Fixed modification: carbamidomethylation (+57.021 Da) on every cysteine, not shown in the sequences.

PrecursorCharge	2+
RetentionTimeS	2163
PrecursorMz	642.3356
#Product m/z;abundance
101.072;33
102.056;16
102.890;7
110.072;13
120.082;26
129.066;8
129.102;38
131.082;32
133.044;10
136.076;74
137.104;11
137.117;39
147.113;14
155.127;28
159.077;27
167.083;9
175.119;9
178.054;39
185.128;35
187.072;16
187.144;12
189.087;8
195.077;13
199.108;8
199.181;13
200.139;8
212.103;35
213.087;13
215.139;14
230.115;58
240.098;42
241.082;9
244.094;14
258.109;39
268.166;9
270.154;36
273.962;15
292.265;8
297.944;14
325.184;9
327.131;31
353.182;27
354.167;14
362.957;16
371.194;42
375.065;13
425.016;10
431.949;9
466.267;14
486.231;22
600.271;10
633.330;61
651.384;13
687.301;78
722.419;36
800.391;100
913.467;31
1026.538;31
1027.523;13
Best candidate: QELILSNSEDK[+8.0142] (confident, 99%)
Elemental formula: C47[13C]6H90N12[15N]2O22
Calculated mass: 1282.6496 Da
Mass error: +5.5 ppm
Share of listed intensity explained: 51%
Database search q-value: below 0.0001
Protein match: Coatomer subunit alpha (COPA, P53621)
Residues: 261-271
Matched peaks:
101.072	a1
102.056	immonium E
137.117	y1-H2O
155.127	y1
230.115	a2
240.098	b2-H2O
241.082	b2-NH3
258.109	b2
270.154	y2
353.182	b3-H2O
354.167	b3-NH3
371.194	b3
466.267	b4-H2O
486.231	y4
600.271	y5
633.330	prec-H2O++
687.301	y6
800.391	y7
913.467	y8
1026.538	y9

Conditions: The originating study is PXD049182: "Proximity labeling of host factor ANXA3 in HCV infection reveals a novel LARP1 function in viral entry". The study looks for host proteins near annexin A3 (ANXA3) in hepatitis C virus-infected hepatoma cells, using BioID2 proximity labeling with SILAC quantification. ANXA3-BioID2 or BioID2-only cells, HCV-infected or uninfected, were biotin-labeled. Sample details: organism: Homo sapiens; hepatitis C virus; strain: Huh7.5; material: cell lysate streptavidin pull-down; extract: biotinylated proteins, streptavidin enrichment, in-gel trypsin digest. Digested with trypsin. Data were collected with HCD fragmentation on Q Exactive.